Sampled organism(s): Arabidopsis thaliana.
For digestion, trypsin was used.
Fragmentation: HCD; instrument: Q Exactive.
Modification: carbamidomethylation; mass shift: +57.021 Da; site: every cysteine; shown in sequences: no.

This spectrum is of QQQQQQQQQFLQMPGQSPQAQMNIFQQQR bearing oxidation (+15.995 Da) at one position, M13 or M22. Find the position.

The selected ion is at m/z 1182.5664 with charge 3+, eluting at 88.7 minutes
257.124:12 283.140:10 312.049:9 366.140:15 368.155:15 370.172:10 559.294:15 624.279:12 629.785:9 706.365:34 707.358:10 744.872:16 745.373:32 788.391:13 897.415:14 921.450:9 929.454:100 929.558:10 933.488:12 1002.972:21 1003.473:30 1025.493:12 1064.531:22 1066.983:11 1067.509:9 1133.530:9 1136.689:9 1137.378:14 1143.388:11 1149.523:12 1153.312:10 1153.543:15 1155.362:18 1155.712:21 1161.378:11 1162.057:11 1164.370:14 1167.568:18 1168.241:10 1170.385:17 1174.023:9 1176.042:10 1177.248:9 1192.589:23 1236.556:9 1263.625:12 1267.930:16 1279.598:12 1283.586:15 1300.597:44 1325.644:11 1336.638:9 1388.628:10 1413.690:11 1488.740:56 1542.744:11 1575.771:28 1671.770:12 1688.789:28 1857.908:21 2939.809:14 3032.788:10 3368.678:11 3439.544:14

The assignment to M13 agrees with y16^2 at 929.454, y12 at 1488.740 and y13 at 1575.771, while the assignment to M22 does not. It is on M13, making the peptide QQQQQQQQQFLQM[Oxidation]PGQSPQAQMNIFQQQR.

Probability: 99%
Identified fragments: 559.294: y4, 706.365: y5, 933.488: y7, 1064.531: y8, 1192.589: y9, 1263.625: y10, 1488.740: y12, 744.872: y12^2, 1575.771: y13, 788.391: y13^2, 1857.908: y16, 929.454: y16^2, 1002.972: y17^2, 257.124: b2, 897.415: b7, 1153.543: b9, 1300.597: b10, 1413.690: b11, 1688.789: b13, 368.155: b3-17, 624.279: b5-17, 1283.586: b10-17, 1671.770: b13-17, 283.140: PGQ internal, 370.172: PGQS internal, 1003.473: y17^2+i